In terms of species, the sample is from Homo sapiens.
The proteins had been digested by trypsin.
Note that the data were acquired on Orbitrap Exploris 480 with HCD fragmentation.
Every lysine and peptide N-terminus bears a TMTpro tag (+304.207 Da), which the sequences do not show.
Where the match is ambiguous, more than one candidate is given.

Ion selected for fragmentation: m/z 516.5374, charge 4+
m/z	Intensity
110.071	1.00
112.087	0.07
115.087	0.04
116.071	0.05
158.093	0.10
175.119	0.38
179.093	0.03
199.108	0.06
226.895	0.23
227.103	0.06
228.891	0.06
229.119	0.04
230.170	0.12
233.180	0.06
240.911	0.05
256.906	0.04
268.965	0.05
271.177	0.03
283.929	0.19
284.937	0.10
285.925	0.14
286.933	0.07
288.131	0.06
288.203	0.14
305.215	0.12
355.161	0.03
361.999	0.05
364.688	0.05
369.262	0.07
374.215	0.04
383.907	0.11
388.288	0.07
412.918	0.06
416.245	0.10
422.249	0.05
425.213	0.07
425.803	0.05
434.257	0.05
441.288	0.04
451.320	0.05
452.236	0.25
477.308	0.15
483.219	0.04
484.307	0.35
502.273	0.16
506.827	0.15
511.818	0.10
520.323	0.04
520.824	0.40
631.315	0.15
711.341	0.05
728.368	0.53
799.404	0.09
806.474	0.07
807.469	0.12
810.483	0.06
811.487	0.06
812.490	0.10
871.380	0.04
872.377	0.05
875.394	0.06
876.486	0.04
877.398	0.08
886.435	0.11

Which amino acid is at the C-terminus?
Arginine (R)

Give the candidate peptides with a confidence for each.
{"KICSHSAPEQQAR": "99%"}

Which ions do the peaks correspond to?
- imm H, 110.071
- imm R-NH3, 112.087
- y1-NH3, 158.093
- y1, 175.119
- internal-PE-CO, 199.108
- internal-PE, 227.103
- tag ion, 305.215
- internal-PEQ, 355.161
- y6++, 364.688
- b1++, 369.262
- y3, 374.215
- b6+++, 422.249
- b2++, 425.803
- b3++, 477.308
- internal-PEQQ, 483.219
- y4, 502.273
- b4-H2O++, 511.818
- b4++, 520.824
- y5, 631.315
- y6-NH3, 711.341
- y6, 728.368
- y7, 799.404
- y8, 886.435

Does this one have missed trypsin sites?
n = 1; after K1.

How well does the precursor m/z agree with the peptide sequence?
We calculate m/z 516.5382, so the error is -1.6 ppm.

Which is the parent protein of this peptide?
Surfeit locus protein 6 (SURF6, O75683), residues 17 to 29.

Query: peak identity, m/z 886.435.
Ion y8 is the peak at m/z 886.435: the last 8 residues (SAPEQQAR), charge 1+.